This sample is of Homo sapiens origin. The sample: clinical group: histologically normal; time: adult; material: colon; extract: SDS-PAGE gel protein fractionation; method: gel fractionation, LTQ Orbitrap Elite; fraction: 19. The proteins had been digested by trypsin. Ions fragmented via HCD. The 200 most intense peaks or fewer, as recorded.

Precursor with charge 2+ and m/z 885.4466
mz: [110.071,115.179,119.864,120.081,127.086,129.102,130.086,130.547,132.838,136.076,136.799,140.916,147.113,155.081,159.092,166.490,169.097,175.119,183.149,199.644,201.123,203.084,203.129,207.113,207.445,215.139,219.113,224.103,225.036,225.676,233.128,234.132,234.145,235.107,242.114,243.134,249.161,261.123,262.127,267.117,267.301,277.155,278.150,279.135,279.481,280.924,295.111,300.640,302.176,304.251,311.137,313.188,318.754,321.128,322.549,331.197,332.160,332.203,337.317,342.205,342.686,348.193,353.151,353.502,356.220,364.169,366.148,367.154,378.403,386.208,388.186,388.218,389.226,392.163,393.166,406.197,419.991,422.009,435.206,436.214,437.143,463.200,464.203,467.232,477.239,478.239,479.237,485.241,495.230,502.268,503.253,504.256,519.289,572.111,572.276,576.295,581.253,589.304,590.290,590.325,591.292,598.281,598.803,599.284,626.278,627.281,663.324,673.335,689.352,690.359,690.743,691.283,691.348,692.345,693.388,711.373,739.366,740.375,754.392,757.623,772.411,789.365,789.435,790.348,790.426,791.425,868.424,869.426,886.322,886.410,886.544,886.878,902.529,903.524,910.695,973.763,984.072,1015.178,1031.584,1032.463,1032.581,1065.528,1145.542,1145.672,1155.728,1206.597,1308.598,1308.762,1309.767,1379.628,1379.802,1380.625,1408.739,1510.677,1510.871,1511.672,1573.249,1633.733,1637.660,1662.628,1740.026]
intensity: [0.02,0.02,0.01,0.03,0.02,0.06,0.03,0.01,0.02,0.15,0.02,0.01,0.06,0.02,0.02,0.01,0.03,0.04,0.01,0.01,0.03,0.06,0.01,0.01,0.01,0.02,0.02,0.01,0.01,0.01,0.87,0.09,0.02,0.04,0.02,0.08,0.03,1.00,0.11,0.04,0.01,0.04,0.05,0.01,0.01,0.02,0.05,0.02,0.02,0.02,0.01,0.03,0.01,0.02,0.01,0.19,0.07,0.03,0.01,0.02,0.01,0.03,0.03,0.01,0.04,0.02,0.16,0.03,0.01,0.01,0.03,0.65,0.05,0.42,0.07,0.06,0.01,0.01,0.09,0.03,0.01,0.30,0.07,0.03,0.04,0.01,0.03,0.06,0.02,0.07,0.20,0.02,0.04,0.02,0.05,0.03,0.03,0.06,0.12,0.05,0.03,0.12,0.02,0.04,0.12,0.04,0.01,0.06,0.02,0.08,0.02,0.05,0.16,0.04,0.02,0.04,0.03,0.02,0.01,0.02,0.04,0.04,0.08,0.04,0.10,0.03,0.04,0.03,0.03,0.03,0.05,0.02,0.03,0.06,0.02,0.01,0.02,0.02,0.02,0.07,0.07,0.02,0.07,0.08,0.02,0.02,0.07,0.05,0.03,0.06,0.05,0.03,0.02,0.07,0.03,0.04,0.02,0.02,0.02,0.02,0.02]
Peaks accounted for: 127.086 = internal GP-CO, 129.102 = y1-H2O, 130.086 = y1-NH3, 136.076 = Y immonium, 147.113 = y1, 155.081 = internal GP, 201.123 = internal VT, 203.084 = internal MA, 207.113 = internal AY-CO, 215.139 = internal LE-CO, 224.103 = internal GPS-H2O, 233.128 = a2, 234.132 = a2 M+1, 234.145 = y2, 235.107 = internal AY, 242.114 = internal GPS, 243.134 = internal LE, 249.161 = internal YL-CO, 261.123 = b2, 262.127 = b2 M+1, 267.117 = internal YM-CO, 277.155 = internal YL, 295.111 = internal YM, 313.188 = y3-H2O, 331.197 = y3, 332.203 = y3 M+1, 342.205 = internal EIV, 348.193 = internal AYL, 356.220 = internal LEI, 364.169 = a3, 366.148 = internal YMA, 367.154 = internal YMA M+1, 388.186 = internal YLE-H2O, 388.218 = y4, 389.226 = y4 M+1, 392.163 = b3, 393.166 = b3 M+1, 406.197 = internal YLE, 435.206 = a4, 463.200 = b4, 464.203 = b4 M+1
Candidate: PYMAYLEIVTSNGPSK [firm]
Chemical formula: C80H124N18O25S | Theoretical neutral mass: 1768.8706 Da | Error: +4.6 ppm | Intensity explained: 55% | Protein: Chymase (CMA1, P23946) | Protein's organism: Homo sapiens | Precursor neutral mass: 1768.879 Da